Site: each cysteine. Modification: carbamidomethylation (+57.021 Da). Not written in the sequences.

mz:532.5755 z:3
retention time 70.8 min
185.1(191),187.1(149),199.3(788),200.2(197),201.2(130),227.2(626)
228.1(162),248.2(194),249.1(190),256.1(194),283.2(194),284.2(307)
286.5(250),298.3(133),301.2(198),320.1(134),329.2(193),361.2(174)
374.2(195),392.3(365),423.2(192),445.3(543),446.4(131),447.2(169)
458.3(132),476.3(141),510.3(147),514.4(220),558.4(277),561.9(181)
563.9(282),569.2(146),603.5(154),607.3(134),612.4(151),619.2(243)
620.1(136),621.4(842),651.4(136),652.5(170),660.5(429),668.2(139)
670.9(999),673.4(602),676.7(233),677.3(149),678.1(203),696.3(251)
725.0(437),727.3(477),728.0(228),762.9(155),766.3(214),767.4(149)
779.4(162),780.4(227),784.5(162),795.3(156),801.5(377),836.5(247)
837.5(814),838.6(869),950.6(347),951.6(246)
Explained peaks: 374.2: y3+, 445.3: y4+, 558.4: y5+, 673.4: y6+, 801.5: y7+, 248.2: b2+, 510.3: b4+, 696.3: b6+, 795.3: b7+, 784.5: y7-NH3+, 446.4: y4+ isotope
Assignment: SCFDDAVQDIAQAR (confidence 99%)
Molecular formula: C65H102N20O25S; Intensity explained: 17%; Backbone bonds with an ion: 8 of 13; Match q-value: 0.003; Source protein: Kelch domain-containing protein 4 (Klhdc4, Q921I2); Protein positions: 570-583; Observed mass: 1594.705 Da; Order taken from the database: S1-C2, F3-D4, D5-A6, Q12-R14

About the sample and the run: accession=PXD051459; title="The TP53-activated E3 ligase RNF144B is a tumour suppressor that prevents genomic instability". This one is from Mus musculus. The sample: material: oncogene-expressing (E1A, HRas G12V) mouse embryonic fibroblasts; genotype: Rnf144b knockdown (shRNA); medium: DMEM with 10% FBS. Cleaved with trypsin. The measurements used Orbitrap Eclipse as the mass spectrometer and HCD for fragmentation. Fragment m/z values are accurate only to about 0.5.